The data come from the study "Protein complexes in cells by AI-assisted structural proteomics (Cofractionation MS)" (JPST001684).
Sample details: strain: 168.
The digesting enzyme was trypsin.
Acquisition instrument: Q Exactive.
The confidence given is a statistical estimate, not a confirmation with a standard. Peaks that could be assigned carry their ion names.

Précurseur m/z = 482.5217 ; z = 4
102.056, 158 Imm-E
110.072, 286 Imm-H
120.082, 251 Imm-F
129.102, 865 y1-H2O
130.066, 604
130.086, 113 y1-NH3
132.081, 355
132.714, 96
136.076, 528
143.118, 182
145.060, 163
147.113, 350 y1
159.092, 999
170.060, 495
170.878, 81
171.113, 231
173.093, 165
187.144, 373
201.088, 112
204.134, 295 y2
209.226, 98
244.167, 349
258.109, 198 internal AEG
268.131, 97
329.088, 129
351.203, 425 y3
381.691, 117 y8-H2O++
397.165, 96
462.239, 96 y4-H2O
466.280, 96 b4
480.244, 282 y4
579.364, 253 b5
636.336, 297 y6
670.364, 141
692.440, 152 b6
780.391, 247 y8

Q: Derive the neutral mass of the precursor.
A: 1926.058 Da, i.e. (m/z − 1.00728) × 4.

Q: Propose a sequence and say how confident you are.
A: KHSIIIVAEGVGSGVEFGK
Certainty: 0.99
Alternatives: none

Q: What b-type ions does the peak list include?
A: b4, b5 and b6.

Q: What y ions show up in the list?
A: y1, y2, y3, y4, y6 and y8.